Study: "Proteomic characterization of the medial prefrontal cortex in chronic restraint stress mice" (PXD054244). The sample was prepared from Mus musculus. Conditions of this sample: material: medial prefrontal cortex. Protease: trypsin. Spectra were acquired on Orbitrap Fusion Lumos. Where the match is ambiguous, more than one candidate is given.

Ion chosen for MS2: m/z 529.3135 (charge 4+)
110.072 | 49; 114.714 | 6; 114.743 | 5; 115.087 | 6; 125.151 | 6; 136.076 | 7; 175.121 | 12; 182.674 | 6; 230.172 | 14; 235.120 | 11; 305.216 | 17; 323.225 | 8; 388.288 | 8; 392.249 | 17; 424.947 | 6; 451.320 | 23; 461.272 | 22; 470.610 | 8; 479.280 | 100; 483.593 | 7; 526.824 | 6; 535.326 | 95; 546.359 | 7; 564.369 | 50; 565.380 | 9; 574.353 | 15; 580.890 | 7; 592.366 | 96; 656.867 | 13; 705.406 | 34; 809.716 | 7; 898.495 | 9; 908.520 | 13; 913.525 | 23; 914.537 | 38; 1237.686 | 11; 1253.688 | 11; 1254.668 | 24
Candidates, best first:
1. [TMTpro]-SSIIPQDPHEVK[TMTpro]R, very strong, 99%
Precursor mass error: +5.1 ppm | Explained intensity: 70% | Bonds covered: 7 of 12 | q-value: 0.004 | Residues whose order the peaks leave open: Q6-D7, P8-K12
Fragment annotation: 175.121 (y1); 535.326 (y6++); 656.867 (y8++); 705.406 (y9++); 470.610 (y9+++); 392.249 (b1); 479.280 (b2); 592.366 (b3); 526.824 (y6-NH3++); 461.272 (b2-H2O); 574.353 (b3-H2O); 913.525 (b6-NH3); 564.369 (a3); 235.120 (PH internal); 110.072 (immonium H); 305.216 (tag ion)